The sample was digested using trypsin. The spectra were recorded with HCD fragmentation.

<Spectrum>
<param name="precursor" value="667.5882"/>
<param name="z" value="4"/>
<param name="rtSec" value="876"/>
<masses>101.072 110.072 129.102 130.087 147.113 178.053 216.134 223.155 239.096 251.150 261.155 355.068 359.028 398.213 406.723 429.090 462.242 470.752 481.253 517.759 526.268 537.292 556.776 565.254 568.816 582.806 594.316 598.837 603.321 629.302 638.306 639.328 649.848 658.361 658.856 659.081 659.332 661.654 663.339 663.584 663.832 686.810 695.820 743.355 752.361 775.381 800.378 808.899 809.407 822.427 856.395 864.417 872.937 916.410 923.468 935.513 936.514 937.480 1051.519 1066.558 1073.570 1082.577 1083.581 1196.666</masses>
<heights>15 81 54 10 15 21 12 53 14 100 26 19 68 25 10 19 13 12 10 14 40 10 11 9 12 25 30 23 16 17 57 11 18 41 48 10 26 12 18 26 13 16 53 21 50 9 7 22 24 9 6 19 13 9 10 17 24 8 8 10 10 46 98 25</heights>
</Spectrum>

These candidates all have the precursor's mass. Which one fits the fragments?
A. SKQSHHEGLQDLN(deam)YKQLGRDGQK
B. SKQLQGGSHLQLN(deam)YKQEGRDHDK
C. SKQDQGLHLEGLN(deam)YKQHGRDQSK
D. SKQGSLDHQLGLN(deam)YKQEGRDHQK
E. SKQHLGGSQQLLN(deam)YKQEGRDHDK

Choice E (SKQHLGGSQQLLN(deam)YKQEGRDHDK).

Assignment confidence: 98%
Annotation: immonium H = 110.072, y_10^2 = 638.306, y_1-H2O = 129.102, y_11^2 = 695.820, y_12^2 = 752.361, b_10^2 = 526.268, precursor-NH3^4 isotope = 663.584, b_8^2 = 398.213, b_11^2 = 582.806, y_13^2 isotope = 809.407, y_13^2 = 808.899, y_12-H2O^2 = 743.355, y_14-NH3^2 = 864.417, precursor-NH3^4 = 663.339, y_10-H2O^2 = 629.302, y_11-H2O^2 = 686.810, immonium Q = 101.072, y_1 = 147.113, b_10-NH3^2 = 517.759, precursor-NH3^4 2nd isotope = 663.832, b_9^2 = 462.242, y_14^2 = 872.937, b_2 = 216.134, y_9^2 = 556.776, b_9 = 923.468, b_4 = 481.253, y_1-NH3 = 130.087, y_20^3 = 775.381, b_10 = 1051.519, y_13-NH3^2 = 800.378, y_7 = 856.395